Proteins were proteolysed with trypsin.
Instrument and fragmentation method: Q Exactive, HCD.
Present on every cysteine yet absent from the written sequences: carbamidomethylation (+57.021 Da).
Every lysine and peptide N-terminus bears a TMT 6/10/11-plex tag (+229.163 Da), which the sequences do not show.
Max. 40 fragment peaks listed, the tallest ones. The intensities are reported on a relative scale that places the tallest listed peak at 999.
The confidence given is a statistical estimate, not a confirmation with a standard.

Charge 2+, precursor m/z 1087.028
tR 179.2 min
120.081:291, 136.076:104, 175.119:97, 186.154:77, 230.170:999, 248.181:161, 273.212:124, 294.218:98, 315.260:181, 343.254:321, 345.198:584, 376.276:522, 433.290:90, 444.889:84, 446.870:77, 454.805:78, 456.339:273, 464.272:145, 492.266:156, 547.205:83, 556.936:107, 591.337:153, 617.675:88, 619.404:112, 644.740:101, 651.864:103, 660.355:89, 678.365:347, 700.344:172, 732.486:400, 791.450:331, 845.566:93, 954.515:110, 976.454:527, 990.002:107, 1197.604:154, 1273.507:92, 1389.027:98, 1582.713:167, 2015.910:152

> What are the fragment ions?
120.081 (imm F), 136.076 (imm Y), 175.119 (y1), 230.170 (tag ion), 345.198 (b1), 464.272 (a2), 492.266 (b2), 591.337 (b3), 660.355 (b4-H2O), 678.365 (b4), 700.344 (y5), 791.450 (b5), 954.515 (b6), 976.454 (y7), 1197.604 (b8), 1582.713 (y12)

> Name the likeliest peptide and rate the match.
DFVSLYQDFENFYTR
Confidence: 99%